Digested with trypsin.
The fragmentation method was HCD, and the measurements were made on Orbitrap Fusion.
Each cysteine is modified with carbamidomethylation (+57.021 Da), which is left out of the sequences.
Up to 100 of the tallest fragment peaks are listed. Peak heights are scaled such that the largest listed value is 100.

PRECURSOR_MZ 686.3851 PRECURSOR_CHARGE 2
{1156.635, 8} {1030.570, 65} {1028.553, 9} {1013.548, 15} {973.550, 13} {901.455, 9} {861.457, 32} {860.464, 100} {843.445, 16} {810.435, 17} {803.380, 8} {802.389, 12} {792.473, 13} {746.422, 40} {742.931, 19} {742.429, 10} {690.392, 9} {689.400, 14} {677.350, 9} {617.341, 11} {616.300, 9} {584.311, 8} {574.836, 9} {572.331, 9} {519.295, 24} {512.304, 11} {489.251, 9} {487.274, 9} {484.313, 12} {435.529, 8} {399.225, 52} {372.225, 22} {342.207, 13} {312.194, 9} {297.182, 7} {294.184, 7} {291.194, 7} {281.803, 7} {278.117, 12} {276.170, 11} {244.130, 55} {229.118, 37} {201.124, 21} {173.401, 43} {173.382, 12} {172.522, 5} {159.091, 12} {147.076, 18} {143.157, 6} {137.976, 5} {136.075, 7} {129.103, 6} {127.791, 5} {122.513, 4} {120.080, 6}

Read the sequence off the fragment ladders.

The precursor at m/z 686.3851 with charge 2+ has a neutral mass of 1370.756 Da.

Reading the y ions from the C-terminus, with water plus a proton (19.018) as the start:
y1 147.076: +128.058 = Q
y2 244.130: +97.054 = P
y3 372.225: +128.095 = K
y4 519.295: +147.070 = F
y6 689.400: +170.105 = maybe A + V, or G + L/I; order not shown
y7 746.422: +57.022 = G
y8 860.464: +114.042 = N
y9 973.550: +113.086 = L/I
y10 1030.570: +57.020 = G
Beyond the last y ion, up to the whole peptide (MH+): 341.19 = residues left unassigned

We read the b series from the N-terminus, starting from a proton (1.007):
b2 229.118: +228.111 = maybe D + L/I, or E + V, or M + P; order not shown
b3 342.207: +113.089 = L/I
b4 399.225: +57.018 = G
b5 512.304: +113.079 = L/I

That gives [gap 228.111]LGLNG[gap 170.105]FKPQ; these steps do not settle the rest. I and L are not distinguished.

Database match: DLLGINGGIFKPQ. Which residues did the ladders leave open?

- DL: calculated 228.111, observed 228.111
- GI: calculated 170.106, observed 170.105
Peptide mass: 1370.756 Da (calculated).

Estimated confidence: high, 99%
Fragment matches:
147.08  y1
244.13  y2
372.23  y3
519.30  y4
689.40  y6
746.42  y7
860.46  y8
973.55  y9
487.27  y9^2+
1030.57  y10
572.33  y11^2+
229.12  b2
342.21  b3
399.23  b4
512.30  b5
843.45  y8-17
1013.55  y10-17
201.12  a2
484.31  a5
276.17  int. FK
120.08  imm F